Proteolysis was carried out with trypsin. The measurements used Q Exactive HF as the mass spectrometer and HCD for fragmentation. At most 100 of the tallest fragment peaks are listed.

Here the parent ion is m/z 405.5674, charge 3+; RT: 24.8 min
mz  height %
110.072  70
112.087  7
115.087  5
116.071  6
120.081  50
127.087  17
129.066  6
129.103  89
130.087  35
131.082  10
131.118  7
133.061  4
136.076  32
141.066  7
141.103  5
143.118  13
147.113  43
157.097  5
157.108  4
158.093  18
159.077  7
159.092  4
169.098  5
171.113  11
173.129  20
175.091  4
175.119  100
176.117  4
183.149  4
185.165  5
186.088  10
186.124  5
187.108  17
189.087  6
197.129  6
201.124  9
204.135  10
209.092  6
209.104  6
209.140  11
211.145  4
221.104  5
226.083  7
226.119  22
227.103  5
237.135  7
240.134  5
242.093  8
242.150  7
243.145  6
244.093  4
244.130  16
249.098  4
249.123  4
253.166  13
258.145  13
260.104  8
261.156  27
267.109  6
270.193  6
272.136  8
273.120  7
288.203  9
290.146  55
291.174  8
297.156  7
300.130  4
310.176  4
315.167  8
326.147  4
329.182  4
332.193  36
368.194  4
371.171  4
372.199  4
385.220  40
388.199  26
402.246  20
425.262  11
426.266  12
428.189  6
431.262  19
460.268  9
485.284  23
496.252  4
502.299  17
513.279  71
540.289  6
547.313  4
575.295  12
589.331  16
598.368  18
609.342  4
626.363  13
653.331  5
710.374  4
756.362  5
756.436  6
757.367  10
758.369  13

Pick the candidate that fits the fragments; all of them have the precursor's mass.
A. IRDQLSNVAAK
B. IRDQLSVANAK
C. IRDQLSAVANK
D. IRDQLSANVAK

C, i.e. IRDQLSAVANK.

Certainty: very strong, 99%
Fragment ions: 112.09 (immonium R-NH3), 127.09 (b2-NH3++), 129.10 (y1-H2O), 130.09 (y1-NH3), 131.08 (y2++), 147.11 (y1), 240.13 (int(SAV-H2O)), 242.15 (int(AVA)), 243.15 (y2-H2O), 244.13 (y2-NH3), 253.17 (b2-NH3), 258.15 (int(SAV)), 261.16 (y2), 270.19 (b2), 315.17 (y3-NH3), 329.18 (int(QLS)), 332.19 (y3), 368.19 (b3-NH3), 385.22 (b3), 431.26 (y4), 485.28 (a4), 496.25 (b4-NH3), 502.30 (y5), 513.28 (b4), 589.33 (y6), 598.37 (a5), 609.34 (b5-NH3), 626.36 (b5)